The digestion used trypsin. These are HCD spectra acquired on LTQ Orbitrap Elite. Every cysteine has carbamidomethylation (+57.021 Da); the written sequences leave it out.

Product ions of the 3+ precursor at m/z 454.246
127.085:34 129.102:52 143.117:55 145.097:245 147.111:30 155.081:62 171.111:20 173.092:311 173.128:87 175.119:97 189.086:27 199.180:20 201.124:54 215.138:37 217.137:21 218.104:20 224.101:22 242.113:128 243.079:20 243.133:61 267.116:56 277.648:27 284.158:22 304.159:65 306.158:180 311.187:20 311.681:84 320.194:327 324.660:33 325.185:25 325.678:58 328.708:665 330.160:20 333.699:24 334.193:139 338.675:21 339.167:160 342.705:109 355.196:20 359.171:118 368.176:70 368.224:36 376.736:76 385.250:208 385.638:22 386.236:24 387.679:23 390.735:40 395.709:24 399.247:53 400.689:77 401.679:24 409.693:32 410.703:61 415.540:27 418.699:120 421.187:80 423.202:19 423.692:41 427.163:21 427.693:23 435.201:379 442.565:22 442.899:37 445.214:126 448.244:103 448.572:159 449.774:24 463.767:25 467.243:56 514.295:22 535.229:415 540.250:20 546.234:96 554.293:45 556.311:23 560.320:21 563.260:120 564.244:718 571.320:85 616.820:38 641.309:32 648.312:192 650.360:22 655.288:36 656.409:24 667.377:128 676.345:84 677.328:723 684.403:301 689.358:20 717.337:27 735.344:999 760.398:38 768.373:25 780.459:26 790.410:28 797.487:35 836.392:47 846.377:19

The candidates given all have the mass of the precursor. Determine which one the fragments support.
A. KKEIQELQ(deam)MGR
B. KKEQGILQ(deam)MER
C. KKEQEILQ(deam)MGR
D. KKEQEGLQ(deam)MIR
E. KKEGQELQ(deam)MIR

Best fit: B
Looking at matched b and y ions, we get 4 for A, 19 for B, 5 for C, 5 for D and 7 for E.

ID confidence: high
Identified fragments: {"b2^2": 129.10, "y1": 175.12, "y3^2": 218.10, "b5-NH3^2": 277.65, "y2": 304.16, "y5-H2O^2": 330.16, "b6-H2O^2": 333.70, "b6-NH3^2": 334.19, "y5^2": 339.17, "b6^2": 342.71, "b3": 386.24, "b7-NH3^2": 390.74, "y6^2": 395.71, "b7^2": 399.25, "y3": 435.20, "precursor-H2O^3": 448.24, "precursor-NH3^3": 448.57, "b8^2": 463.77, "b4": 514.30, "y4-H2O": 546.23, "b5-NH3": 554.29, "y4": 564.24, "b5": 571.32, "y10^2": 616.82, "a6": 656.41, "b6-NH3": 667.38, "y5": 677.33, "b6": 684.40, "b7-NH3": 780.46, "y6": 790.41, "b7": 797.49}